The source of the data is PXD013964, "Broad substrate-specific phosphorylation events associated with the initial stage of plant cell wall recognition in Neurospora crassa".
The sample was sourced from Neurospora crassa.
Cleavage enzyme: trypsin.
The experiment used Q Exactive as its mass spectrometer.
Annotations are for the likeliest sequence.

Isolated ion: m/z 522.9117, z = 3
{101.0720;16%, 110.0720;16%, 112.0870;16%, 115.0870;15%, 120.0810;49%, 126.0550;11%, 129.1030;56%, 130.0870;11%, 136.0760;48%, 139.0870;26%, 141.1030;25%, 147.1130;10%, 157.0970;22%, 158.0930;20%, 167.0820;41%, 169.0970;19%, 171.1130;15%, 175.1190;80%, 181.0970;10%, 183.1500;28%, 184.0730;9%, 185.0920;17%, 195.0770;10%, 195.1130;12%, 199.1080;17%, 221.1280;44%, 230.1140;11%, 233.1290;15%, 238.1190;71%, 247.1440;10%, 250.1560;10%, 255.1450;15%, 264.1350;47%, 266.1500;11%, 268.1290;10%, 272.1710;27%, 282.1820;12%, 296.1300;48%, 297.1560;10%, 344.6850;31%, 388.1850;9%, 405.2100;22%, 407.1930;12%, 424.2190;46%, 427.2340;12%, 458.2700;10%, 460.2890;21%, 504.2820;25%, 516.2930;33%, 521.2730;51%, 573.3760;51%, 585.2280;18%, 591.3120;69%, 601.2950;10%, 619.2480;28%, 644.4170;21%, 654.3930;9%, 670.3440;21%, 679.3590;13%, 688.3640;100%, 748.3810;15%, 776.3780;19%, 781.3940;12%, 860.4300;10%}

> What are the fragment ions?
imm. R-17 (112.0870) | imm. Y (136.0760) | y1-17 (158.0930) | y1 (175.1190) | y6^2+ (344.6850) | y3-17 (388.1850) | y3 (405.2100) | b4-98 (424.2190) | y4 (504.2820) | b5-98 (521.2730) | y5 (591.3120) | b5 (619.2480) | y6 (688.3640) | b7-98 (781.3940)

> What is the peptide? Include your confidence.
KES[Phospho]PPPYPSVTER (0.99)

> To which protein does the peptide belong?
Ser/arg-related nuclear matrix protein (NCU03758, Q1K7B6), residues 452 to 464.

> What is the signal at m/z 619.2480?
That's b5 at m/z 619.2480, in other words the first 5 residues (KESPP), charge 1+.

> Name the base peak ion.
m/z 688.3640, ion y6, the last 6 residues (PSVTER), charge 1+.

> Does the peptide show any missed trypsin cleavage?
1 (after K1).